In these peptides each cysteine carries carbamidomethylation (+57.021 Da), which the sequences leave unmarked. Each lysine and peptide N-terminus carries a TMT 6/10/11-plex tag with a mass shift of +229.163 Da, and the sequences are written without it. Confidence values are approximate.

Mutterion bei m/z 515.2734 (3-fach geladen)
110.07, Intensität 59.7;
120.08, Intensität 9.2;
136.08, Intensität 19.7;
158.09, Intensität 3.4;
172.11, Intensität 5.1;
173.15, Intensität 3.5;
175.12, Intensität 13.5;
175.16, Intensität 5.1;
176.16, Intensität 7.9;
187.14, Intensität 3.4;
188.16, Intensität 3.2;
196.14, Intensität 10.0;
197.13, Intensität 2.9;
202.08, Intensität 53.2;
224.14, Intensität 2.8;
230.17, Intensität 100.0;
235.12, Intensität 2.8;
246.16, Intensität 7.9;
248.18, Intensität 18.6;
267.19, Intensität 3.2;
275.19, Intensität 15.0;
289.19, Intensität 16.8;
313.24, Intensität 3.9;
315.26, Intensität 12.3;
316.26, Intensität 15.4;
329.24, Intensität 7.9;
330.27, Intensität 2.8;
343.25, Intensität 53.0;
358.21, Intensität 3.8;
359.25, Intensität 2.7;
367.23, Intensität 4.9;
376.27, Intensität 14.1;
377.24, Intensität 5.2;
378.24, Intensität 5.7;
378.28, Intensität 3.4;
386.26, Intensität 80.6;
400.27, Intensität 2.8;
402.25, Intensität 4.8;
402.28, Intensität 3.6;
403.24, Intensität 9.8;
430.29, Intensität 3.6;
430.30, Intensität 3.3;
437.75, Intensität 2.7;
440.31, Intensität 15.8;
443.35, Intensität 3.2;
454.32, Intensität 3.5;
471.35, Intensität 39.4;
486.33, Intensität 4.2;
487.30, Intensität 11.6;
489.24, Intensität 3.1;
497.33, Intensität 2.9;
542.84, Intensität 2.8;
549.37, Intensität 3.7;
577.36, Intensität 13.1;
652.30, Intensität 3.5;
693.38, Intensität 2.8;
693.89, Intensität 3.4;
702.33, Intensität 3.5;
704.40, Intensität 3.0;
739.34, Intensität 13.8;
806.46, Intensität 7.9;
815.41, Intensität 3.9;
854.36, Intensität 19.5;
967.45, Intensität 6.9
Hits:
1. LPHLDSYNEAR	99%
Mods: only the fixed ones; Monoisotopic mass: 1542.7993 Da; Share of listed intensity explained: 48%; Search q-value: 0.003; Precursor neutral mass: 1542.798 Da; Order not shown by the fragments: N8-E9
Assigned peaks: cleaved tag = 230.17, imm(H) = 110.07, b1 = 343.25, imm(Y) = 136.08, y7 = 854.36, b3++ = 289.19, b2 = 440.31, y6 = 739.34, y1 = 175.12, b3 = 577.36, a1 = 315.26, b5++ = 403.24, y2 = 246.16, y8 = 967.45, a3 = 549.37, y5 = 652.30, y1-NH3 = 158.09, y4 = 489.24, b6-H2O++ = 437.75

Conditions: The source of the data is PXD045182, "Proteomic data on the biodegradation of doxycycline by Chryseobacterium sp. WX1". Source organism: Chryseobacterium sp. P567. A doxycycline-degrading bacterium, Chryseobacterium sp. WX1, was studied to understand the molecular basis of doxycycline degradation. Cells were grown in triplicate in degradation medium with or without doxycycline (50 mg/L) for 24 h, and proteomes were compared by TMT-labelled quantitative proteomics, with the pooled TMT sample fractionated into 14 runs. The protein sample was treated with trypsin for digestion. Instrument: Orbitrap Exploris 480 (fragmentation by HCD).